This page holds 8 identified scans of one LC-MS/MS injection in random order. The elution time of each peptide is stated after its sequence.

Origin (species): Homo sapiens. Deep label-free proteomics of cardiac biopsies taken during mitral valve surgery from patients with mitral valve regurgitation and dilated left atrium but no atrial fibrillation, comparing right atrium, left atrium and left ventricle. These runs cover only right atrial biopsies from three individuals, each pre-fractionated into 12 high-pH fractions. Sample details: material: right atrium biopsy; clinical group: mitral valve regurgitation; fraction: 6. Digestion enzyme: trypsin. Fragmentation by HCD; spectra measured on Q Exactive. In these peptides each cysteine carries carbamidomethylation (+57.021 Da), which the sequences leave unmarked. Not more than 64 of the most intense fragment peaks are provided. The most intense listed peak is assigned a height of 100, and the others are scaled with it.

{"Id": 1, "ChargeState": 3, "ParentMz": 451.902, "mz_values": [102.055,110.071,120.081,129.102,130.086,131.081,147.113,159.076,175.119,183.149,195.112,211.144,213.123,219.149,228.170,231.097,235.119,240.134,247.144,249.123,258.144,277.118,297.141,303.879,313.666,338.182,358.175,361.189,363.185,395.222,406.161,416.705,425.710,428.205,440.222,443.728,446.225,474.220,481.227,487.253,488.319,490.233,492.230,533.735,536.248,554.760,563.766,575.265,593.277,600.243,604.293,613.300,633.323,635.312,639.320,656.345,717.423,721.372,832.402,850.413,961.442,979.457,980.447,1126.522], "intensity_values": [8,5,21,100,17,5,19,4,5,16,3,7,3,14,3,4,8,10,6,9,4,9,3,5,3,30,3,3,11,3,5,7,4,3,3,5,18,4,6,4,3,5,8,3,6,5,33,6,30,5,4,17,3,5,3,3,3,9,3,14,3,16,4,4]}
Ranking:
- KVFEEKTESEK, probability 99%
Fragment assignments:
129.10 → y1-H2O
563.77 → y9(2+)
593.28 → y5
120.08 → imm(F)
147.11 → y1
446.23 → parent-NH3(3+)
613.30 → y10(2+)
130.09 → y1-NH3
979.46 → y8
219.15 → internal VF-CO
850.41 → y7
363.19 → y3
249.12 → internal FE-CO
721.37 → y6
277.12 → internal FE
102.06 → imm(E)
492.23 → y4
416.71 → y7-H2O(2+)
211.14 → b2-NH3
575.27 → y5-H2O
481.23 → y8-H2O(2+)
247.14 → internal VF
490.23 → y8(2+)
406.16 → internal FEE
554.76 → y9-H2O(2+)
258.14 → y2-H2O
474.22 → y4-H2O
604.29 → b10(2+)
231.10 → internal TE
1126.52 → y9
425.71 → y7(2+)
487.25 → b4-NH3
961.44 → y8-H2O
361.19 → y6(2+)
633.32 → b5
832.40 → y7-H2O
228.17 → b2
297.14 → y5(2+)
tR = 7.1 min

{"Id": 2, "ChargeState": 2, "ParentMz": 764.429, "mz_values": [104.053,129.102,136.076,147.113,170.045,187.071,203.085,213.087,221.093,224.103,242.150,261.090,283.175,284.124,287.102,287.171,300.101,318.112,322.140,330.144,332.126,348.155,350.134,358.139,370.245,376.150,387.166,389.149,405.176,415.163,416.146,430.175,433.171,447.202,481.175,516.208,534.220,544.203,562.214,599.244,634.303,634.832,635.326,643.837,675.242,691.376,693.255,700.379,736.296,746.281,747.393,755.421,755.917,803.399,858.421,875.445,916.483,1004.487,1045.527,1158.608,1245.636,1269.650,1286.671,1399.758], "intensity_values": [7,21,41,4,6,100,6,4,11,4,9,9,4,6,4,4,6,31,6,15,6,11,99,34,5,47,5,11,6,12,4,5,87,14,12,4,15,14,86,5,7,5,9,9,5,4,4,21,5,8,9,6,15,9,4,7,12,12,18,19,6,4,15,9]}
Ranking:
- KLQLELNQEREK, probability 99%
Fragment assignments:
700.38 → y11(2+)
129.10 → y1-H2O
1158.61 → y9
1045.53 → y8
755.92 → parent-NH3(2+)
1286.67 → y10
916.48 → y7
635.33 → y10-NH3(2+)
803.40 → y6
1399.76 → y11
643.84 → y10(2+)
755.42 → parent-H2O(2+)
634.83 → y10-H2O(2+)
370.25 → b3
1269.65 → y10-NH3
147.11 → y1
691.38 → b11(2+)
tR = 19.2 min

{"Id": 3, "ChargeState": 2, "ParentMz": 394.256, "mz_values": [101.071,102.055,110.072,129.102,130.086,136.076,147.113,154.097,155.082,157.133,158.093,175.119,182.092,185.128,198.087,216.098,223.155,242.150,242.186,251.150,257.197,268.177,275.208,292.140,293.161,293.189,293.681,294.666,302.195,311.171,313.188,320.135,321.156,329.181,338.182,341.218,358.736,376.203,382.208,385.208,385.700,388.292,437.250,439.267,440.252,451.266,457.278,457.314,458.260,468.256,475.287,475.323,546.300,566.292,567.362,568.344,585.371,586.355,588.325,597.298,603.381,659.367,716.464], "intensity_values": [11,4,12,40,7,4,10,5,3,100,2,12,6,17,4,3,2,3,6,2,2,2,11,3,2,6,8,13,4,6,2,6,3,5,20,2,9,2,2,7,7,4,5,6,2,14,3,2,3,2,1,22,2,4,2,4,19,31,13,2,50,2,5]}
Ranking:
- AIQSLKK, probability 99%
Fragment assignments:
157.13 → a2
603.38 → y5
129.10 → y1-H2O
586.36 → y5-NH3
475.32 → y4
585.37 → y5-H2O
185.13 → b2
275.21 → y2
101.07 → imm(Q)
147.11 → y1
358.74 → y6(2+)
293.68 → y5-NH3(2+)
130.09 → y1-NH3
293.19 → y5-H2O(2+)
311.17 → internal IQS-H2O
242.19 → internal LK
329.18 → internal IQS
716.46 → y6
388.29 → y3
302.20 → y5(2+)
198.09 → internal QS-H2O
216.10 → internal QS
457.28 → internal QSLK
242.15 → internal IQ
257.20 → y2-H2O
382.21 → b4-H2O
313.19 → b3
457.31 → y4-H2O
tR = 6.7 min

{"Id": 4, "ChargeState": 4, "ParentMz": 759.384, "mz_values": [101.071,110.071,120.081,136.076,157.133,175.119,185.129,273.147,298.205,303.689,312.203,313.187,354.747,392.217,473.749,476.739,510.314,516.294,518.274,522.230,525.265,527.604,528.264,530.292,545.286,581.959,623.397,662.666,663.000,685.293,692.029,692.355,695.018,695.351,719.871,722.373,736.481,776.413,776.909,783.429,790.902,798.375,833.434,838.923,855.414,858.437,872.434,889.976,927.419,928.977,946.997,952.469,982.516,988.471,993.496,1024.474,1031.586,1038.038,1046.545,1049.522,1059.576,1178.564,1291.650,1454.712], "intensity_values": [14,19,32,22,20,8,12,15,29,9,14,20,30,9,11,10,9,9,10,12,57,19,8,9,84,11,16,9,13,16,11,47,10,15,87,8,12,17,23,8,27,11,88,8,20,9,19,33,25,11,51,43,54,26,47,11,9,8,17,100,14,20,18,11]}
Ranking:
- RKPQIICYPETGHYIEPPYFPLCR, probability 99%
Fragment assignments:
1049.52 → y8
545.29 → y4
525.27 → y8(2+)
692.36 → y5
993.50 → b16(2+)
952.47 → y7
120.08 → imm(F)
790.90 → b13(2+)
988.47 → y16(2+)
136.08 → imm(Y)
1178.56 → y9
855.41 → y6
110.07 → imm(H)
527.60 → b13(3+)
872.43 → b14(2+)
1291.65 → y10
685.29 → internal PETGHY
623.40 → b5
695.35 → b17(3+)+i
273.15 → y4(2+)
101.07 → imm(Q)
1059.58 → b8
312.20 → b5(2+)
663.00 → b16(3+)+i
522.23 → internal PETGH
736.48 → b6
928.98 → b15(2+)
1454.71 → y11
581.96 → b14(3+)
476.74 → y7(2+)
695.02 → b17(3+)
662.67 → b16(3+)
1031.59 → a8
303.69 → b5-NH3(2+)
530.29 → b8(2+)
510.31 → b4
528.26 → y4-NH3
722.37 → b12(2+)
175.12 → y1
tR = 46.3 min

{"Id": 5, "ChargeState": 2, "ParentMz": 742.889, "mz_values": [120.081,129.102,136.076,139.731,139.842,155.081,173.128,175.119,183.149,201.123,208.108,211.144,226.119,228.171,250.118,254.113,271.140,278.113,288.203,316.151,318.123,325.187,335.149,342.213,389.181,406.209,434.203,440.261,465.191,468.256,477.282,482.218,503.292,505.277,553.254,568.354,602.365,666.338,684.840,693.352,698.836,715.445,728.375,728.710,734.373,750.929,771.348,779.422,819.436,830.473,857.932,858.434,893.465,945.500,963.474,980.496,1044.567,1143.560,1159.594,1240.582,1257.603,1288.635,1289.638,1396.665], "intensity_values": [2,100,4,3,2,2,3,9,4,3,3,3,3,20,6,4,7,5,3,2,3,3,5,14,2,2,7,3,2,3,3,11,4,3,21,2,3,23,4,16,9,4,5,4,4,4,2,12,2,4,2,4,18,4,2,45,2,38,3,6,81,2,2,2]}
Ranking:
- VKNYSNLLAFCR, probability 99%
Fragment assignments:
1257.60 → y10
980.50 → y8
1143.56 → y9
666.34 → y5
553.25 → y4
228.17 → b2
893.47 → y7
693.35 → y11(2+)
342.21 → b3
779.42 → y6
482.22 → y3
175.12 → y1
250.12 → internal NY-CO
1240.58 → y10-NH3
335.15 → y2
278.11 → internal NY
684.84 → y11-NH3(2+)
734.37 → parent-NH3(2+)
136.08 → imm(Y)
318.12 → y2-NH3
211.14 → b2-NH3
505.28 → b4
477.28 → a4
325.19 → b3-NH3
465.19 → y3-NH3
963.47 → y8-NH3
406.21 → internal KNY
120.08 → imm(F)
819.44 → b7
tR = 36.8 min

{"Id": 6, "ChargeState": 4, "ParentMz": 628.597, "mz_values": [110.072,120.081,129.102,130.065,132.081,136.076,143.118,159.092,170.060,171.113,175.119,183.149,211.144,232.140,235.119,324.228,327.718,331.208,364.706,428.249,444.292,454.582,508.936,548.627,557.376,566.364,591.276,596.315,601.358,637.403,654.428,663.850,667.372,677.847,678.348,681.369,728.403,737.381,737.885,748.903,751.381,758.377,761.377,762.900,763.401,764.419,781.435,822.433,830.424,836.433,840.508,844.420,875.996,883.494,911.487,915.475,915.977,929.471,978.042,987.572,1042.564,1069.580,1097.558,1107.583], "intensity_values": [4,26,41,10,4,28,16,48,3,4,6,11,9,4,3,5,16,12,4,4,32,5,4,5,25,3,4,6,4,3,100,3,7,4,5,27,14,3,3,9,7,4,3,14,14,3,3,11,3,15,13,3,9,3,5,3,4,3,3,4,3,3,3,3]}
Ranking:
- AVKEEGFPIRPHYFWPLLVGR, probability 99%
Fragment assignments:
654.43 → y6
159.09 → imm(W)
444.29 → y4
136.08 → imm(Y)
681.37 → b12(2+)
120.08 → imm(F)
557.38 → y5
143.12 → a2
327.72 → y6(2+)
836.43 → b14(2+)
763.40 → b13(2+)+i
762.90 → b13(2+)
840.51 → y7
331.21 → y3
183.15 → internal PI-CO
876.00 → y14(2+)
211.14 → internal PI
175.12 → y1
324.23 → internal PLL
454.58 → b12(3+)
171.11 → b2
987.57 → y8
110.07 → imm(H)
232.14 → y2
508.94 → b13(3+)
428.25 → b4
601.36 → internal PIRPH
1042.56 → y17(2+)
929.47 → b15(2+)
978.04 → y16(2+)
235.12 → internal PH
764.42 → internal PIRPHY
637.40 → y6-NH3
761.38 → b7
tR = 51.8 min

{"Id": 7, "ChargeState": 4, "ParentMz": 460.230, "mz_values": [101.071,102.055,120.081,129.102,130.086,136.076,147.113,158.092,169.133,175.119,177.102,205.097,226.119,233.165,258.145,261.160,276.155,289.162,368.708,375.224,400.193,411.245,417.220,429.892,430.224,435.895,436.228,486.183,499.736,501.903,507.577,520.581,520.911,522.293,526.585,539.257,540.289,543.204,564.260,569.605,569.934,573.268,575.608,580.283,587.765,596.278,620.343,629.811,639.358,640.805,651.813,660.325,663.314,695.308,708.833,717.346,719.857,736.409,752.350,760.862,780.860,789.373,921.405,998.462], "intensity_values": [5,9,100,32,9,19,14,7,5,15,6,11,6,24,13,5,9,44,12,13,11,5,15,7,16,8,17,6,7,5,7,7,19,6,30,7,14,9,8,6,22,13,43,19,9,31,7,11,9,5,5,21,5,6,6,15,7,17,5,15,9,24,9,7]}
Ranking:
- IFGSNKNRPEDYQGGR, probability 99%
Fragment assignments:
120.08 → imm(F)
289.16 → y3
575.61 → y15(3+)
596.28 → y10(2+)
526.59 → y14(3+)
789.37 → y14(2+)
233.17 → a2
660.33 → y11(2+)
580.28 → y5
136.08 → imm(Y)
417.22 → y4
760.86 → y13(2+)
717.35 → y12(2+)
175.12 → y1
629.81 → b11(2+)
400.19 → y4-NH3
205.10 → internal FG
780.86 → y14-NH3(2+)
587.77 → y10-NH3(2+)
102.06 → imm(E)
921.41 → y8
539.26 → y9(2+)
158.09 → y1-NH3
507.58 → y13(3+)
708.83 → y12-NH3(2+)
177.10 → internal FG-CO
695.31 → y6
261.16 → b2
101.07 → imm(Q)
752.35 → y13-NH3(2+)
651.81 → y11-NH3(2+)
tR = 15.6 min

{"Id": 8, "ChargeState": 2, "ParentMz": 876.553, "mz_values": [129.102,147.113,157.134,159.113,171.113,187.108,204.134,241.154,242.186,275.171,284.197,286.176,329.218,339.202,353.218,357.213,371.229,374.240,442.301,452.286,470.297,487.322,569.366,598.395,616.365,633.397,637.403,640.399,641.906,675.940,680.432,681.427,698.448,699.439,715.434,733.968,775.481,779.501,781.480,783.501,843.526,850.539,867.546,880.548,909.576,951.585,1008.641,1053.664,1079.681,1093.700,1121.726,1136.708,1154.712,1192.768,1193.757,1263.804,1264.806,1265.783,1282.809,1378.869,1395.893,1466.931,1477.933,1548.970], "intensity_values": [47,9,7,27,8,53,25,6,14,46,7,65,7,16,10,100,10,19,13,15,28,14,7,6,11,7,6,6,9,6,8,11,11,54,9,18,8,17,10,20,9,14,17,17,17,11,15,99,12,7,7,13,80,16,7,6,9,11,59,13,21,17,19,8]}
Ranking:
- SVVALKTPIKVELVAGK, probability 99%
Fragment assignments:
357.21 → b4
1053.66 → y10
1154.71 → y11
286.18 → b3
1282.81 → y12
699.44 → b7
187.11 → b2
129.10 → y1-H2O
275.17 → y3
470.30 → b5
159.11 → a2
204.13 → y2
1395.89 → y13
783.50 → y15(2+)
374.24 → y4
1477.93 → b14
733.97 → y14(2+)
867.55 → parent-H2O(2+)
1466.93 → y14
909.58 → b9
339.20 → b4-H2O
452.29 → b5-H2O
242.19 → internal LK
487.32 → y5
1136.71 → y11-H2O
442.30 → a5
1378.87 → b13
616.37 → y6
698.45 → y13(2+)
1265.78 → b12
681.43 → b7-H2O
641.91 → y12(2+)
843.53 → y8
147.11 → y1
715.43 → y7
1264.81 → y12-H2O
680.43 → internal PIKVEL
1548.97 → b15
171.11 → internal VA
633.40 → b12(2+)
329.22 → a4
284.20 → internal VAL
598.40 → b6
tR = 39.4 min